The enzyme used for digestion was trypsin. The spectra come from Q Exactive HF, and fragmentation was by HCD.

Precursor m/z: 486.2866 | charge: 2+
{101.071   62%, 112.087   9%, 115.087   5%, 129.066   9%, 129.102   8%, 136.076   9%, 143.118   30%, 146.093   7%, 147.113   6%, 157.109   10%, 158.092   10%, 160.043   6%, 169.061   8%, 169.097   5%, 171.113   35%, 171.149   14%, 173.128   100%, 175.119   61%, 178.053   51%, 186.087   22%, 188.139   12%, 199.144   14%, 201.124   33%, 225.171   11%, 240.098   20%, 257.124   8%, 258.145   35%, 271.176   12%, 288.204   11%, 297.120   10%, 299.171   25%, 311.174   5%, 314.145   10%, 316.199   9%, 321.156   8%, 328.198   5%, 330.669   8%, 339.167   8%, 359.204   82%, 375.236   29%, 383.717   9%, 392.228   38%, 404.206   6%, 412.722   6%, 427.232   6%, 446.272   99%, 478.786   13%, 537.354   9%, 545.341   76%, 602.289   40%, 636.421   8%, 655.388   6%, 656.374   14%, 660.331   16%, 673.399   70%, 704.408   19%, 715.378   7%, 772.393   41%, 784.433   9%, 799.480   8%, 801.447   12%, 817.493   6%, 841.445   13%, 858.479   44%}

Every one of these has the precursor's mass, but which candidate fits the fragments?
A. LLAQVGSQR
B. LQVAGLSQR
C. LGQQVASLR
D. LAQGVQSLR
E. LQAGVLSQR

C: LGQQVASLR. Matches among the b and y ions: 2 for A, 2 for B, 10 for C, 4 for D and 2 for E.

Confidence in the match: secure, 99%
Matched peaks: internal SL-CO = 173.128, y4 = 446.272, y5 = 545.341, y6 = 673.399, imm. Q = 101.071, y1 = 175.119, y8 = 858.479, y7-H2O^2 = 392.228, b2 = 171.113, internal VAS = 258.145, internal SL = 201.124, a2 = 143.118, y3 = 375.236, b3 = 299.171, internal GQ = 186.087, y6-NH3 = 656.374, y8-NH3 = 841.445, a3 = 271.176, y2 = 288.204, y1-H2O = 157.109, internal GQQ = 314.145, y1-NH3 = 158.092, imm. R-NH3 = 112.087, y7-NH3 = 784.433, internal QQ = 257.124, b4 = 427.232, y6-H2O = 655.388, y6-H2O^2 = 328.198